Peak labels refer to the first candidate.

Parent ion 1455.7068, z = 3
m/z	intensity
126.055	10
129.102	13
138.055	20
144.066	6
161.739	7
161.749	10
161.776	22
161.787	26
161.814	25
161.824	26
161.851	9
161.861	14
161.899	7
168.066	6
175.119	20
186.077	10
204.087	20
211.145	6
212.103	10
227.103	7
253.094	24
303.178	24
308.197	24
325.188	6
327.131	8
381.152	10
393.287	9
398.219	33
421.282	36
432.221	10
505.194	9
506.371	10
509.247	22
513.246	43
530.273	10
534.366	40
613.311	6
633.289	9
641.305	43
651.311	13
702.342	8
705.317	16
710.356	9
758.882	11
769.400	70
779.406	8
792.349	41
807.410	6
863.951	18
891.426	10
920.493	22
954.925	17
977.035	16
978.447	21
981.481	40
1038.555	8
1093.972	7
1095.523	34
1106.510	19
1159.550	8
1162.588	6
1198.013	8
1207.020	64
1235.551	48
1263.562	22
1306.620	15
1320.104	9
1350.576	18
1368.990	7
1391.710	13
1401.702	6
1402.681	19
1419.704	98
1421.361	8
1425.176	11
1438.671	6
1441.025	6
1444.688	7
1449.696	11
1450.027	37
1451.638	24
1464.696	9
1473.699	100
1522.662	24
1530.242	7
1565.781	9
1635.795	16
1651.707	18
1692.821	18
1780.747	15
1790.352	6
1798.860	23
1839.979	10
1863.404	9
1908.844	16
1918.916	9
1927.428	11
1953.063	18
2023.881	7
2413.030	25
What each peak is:
y1 175.119
int. LP 211.145
int. NP 212.103
int. PE 227.103
int. HD 253.094
y2 303.178
int. LPP 308.197
int. PNL 325.188
int. PDN 327.131
int. HDQ 381.152
b3 398.219
int. LPPL 421.282
y3 432.221
int. PEYD 505.194
int. HDQK 509.247
b4 513.246
int. PPLLL 534.366
a5 613.311
int. PEYDK 633.289
b5 641.305
int. PDNPNL 651.311
y6 705.317
b12++ 710.356
b13++ 758.882
b6 769.400
y7 792.349
b14++ 807.410
b15++ 863.951
y8 891.426
b16++ 920.493
y17++ 954.925
b17++ 977.035
y9 978.447
b8 981.481
y19++ 1093.972
b9 1095.523
y10 1106.510
y21-H2O++ 1198.013
y21++ 1207.020
y11 1235.551
y22++ 1263.562
b11 1306.620
y23++ 1320.104
y12 1350.576
y36+++ 1368.990
a12 1391.710
b12-H2O 1401.702
b12-NH3 1402.681
b12 1419.704
y25++ 1425.176
precursor-H2O+++ 1449.696
precursor-NH3+++ 1450.027
y13 1451.638
y26-H2O++ 1464.696
y26++ 1473.699
y14 1522.662
y27++ 1530.242
b27++ 1565.781
y29++ 1635.795
y15 1651.707
y30++ 1692.821
y16 1780.747
y32-NH3++ 1790.352
y32++ 1798.860
b16 1839.979
y17 1908.844
b17 1953.063
y18 2023.881
y21 2413.030
Best hit: LFHDQKPDNPNLPPLLLPEYDKEEATDEQSVSGSEEQR
Estimated confidence: high, 99%
Mods: none | Calculated monoisotopic mass: 4364.0721 Da | Error: +6.1 ppm | Share of listed intensity explained: 81% | Backbone bonds with an ion: 31 of 37 | Observed mass: 4364.099 Da | Order not shown by the fragments: L1-F2, P7-D8, P10-N11, P18-E19, G33-E35

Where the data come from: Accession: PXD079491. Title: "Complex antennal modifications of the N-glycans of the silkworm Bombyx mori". The sample analysed here came from Bombyx mori. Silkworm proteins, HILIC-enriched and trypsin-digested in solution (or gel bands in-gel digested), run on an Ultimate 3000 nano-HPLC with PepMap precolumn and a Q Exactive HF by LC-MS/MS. The sample: extract: HILIC glycopeptide enrichment, trypsin in-solution digest. The proteins had been digested by trypsin. Spectra from Q Exactive HF, fragmentation method HCD.